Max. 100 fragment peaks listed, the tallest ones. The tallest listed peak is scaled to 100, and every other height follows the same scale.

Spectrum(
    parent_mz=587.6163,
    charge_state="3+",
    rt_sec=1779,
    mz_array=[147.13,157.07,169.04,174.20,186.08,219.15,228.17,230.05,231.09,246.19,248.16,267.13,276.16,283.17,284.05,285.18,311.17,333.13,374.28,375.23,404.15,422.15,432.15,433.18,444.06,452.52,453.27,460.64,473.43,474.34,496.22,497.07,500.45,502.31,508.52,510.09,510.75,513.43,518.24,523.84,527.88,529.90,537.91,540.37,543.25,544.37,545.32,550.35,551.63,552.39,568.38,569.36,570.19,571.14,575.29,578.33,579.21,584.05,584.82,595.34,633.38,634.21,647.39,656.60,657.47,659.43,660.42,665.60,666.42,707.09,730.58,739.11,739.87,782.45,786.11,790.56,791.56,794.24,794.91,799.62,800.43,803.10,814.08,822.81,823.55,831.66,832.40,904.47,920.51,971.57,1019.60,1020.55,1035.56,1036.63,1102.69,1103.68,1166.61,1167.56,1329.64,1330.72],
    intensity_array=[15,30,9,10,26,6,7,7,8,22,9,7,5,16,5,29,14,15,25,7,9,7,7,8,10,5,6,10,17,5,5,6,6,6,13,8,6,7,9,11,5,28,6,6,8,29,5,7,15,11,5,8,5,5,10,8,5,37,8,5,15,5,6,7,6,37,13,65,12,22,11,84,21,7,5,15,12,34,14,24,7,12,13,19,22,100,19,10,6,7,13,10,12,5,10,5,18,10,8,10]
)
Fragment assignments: 147.13: y1 +K, 246.19: y2 +V, 374.28: y3 +K, 473.43: y4 +V, 544.37: y5 +A, 659.43: y6 +D, 790.56: y7 +M, 904.47: y8 +N, 1019.60: y9 +D, 1166.61: y10 +M[Oxidation], 584.05: y10++, 1329.64: y11 +Y, 665.60: y11++, 739.11: y12++ +F, 803.10: y13++ +Q, 831.66: y14++ +G, 157.07: b2 +VG, 285.18: b3 +Q, 432.15: b4 +F, 595.34: b5 +Y, 551.63: b9++, 228.17: y2-H2O, 267.13: b3-H2O, 578.33: b5-NH3, 375.23: y3 isotope, 474.34: y4 isotope, 545.32: y5 isotope, 660.42: y6 isotope, 1020.55: y9 isotope, 1167.56: y10 isotope
Candidate peptides:
#1 VGQFYM[Oxidation]DNMDAVKVK (confidence 0.65)
#2 VGQFYMDNM[Oxidation]DAVKVK (confidence 0.30)

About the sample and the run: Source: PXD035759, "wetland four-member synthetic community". Sample conditions: organism: Ruminiclostridium cellulolyticum + Desulfovibrio vulgaris + Methanospirillum hungatei + Methanosaeta concilii; strain: H10 + Hildenborough + JF-1 + GP6; material: cells (quad-culture cell pellet); medium: modified VM medium with 10 g/L cellulose. Proteins were cut into peptides with trypsin. Data were collected with HCD fragmentation on LTQ Orbitrap Elite. Fragment tolerance: 0.5 m/z.